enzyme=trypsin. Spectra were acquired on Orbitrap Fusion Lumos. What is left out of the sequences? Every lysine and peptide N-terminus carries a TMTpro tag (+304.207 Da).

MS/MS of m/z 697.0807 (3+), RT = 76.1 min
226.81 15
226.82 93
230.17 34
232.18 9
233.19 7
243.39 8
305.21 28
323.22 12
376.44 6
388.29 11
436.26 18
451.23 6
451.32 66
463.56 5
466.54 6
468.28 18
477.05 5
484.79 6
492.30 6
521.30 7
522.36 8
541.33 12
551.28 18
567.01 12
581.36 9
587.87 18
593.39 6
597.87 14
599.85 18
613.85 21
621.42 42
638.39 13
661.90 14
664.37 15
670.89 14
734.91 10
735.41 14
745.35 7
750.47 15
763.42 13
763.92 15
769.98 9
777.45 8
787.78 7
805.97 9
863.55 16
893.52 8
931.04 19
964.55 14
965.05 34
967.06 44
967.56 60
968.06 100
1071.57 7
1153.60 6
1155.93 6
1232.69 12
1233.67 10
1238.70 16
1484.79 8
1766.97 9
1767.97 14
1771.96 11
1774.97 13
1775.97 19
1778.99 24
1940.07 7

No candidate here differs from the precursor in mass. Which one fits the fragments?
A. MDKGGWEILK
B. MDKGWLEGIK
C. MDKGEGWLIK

Option: B; peptide: MDKGWLEGIK. In terms of matched b and y ions, the counts are 6 for A, 11 for B and 8 for C.

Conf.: high
Peaks accounted for:
y1	451.32
y3	621.42
cleaved tag	305.21
b5^2+	613.85
b2	551.28
b1	436.26
y5	863.55
b8^2+ 13C	763.92
y4	750.47
b7^2+ 13C	735.41
b8^2+	763.42
b7^2+	734.91
y8^2+	769.98
b3^2+	492.30